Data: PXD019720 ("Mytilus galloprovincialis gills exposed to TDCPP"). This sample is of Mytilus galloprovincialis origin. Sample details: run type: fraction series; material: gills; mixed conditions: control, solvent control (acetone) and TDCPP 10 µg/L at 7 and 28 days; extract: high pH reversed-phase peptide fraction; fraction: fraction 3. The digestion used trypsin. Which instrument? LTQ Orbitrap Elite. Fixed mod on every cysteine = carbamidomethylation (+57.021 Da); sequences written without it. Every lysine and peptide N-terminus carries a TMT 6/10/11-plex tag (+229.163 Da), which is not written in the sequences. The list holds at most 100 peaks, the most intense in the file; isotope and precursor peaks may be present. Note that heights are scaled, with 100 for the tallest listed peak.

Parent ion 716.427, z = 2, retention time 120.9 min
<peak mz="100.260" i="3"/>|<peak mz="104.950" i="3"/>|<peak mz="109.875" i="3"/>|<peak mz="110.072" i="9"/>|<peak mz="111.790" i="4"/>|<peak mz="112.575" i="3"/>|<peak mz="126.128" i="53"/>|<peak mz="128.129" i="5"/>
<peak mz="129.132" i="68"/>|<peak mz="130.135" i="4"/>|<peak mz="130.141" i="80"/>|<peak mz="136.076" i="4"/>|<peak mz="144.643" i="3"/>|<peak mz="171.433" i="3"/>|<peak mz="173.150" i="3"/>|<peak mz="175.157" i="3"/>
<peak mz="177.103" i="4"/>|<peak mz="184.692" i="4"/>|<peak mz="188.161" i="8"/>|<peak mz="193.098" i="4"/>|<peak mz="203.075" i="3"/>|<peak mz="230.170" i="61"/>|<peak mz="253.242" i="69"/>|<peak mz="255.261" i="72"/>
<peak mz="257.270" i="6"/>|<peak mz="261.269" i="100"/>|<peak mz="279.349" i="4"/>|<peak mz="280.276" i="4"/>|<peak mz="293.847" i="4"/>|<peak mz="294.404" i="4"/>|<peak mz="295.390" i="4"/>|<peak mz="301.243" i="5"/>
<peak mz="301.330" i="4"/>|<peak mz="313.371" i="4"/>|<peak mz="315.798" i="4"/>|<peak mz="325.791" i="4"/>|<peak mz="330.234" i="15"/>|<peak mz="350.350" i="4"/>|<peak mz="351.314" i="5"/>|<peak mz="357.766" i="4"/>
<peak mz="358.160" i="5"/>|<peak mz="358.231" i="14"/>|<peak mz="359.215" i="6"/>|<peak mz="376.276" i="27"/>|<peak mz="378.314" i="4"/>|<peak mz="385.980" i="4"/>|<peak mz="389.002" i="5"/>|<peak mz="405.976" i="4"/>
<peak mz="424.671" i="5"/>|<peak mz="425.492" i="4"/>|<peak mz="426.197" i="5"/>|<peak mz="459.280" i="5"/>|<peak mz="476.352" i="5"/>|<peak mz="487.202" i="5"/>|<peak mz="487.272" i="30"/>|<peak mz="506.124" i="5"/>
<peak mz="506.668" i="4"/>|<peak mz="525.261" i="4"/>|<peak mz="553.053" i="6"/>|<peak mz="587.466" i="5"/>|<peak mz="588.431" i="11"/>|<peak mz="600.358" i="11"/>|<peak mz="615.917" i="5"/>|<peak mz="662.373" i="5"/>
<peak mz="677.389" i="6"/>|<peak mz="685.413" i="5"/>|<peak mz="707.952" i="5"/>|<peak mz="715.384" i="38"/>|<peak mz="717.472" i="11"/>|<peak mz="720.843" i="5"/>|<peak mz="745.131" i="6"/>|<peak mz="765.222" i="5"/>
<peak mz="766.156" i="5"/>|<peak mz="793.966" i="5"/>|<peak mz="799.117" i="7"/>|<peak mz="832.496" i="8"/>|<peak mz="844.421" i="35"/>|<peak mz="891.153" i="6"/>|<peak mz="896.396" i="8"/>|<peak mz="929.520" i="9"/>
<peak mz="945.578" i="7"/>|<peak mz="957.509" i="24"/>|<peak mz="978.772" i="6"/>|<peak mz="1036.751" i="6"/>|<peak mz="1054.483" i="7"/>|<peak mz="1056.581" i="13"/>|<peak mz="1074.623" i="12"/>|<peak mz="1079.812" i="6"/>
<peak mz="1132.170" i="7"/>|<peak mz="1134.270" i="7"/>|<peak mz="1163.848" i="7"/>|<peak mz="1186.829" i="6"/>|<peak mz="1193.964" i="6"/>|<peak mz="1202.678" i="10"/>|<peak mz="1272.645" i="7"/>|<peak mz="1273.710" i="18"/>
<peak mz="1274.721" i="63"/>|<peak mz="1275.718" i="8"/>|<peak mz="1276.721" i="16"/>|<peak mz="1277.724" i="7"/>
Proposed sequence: QEIDELVK
Estimated confidence: very likely, 95%
Formula: C58[13C]8H112N12[15N]2O20
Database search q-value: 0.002
Taxon: Mytilus galloprovincialis
Order taken from the database: D4-E5
Ion assignments: reporter ion at 130.141; reporter ion at 129.132; cleaved tag at 230.170; reporter ion at 126.128; b5 at 844.421; b2 at 487.272; y1 at 376.276; b6 at 957.509; a1 at 330.234; b1 at 358.231; b7 at 1056.581; y7 at 1074.623; y3 at 588.431; b3 at 600.358; a6 at 929.520; y5 at 832.496; y6 at 945.578; a2 at 459.280; int EID at 358.160; reporter ion at 128.129; int EIDE at 487.202; reporter ion at 130.135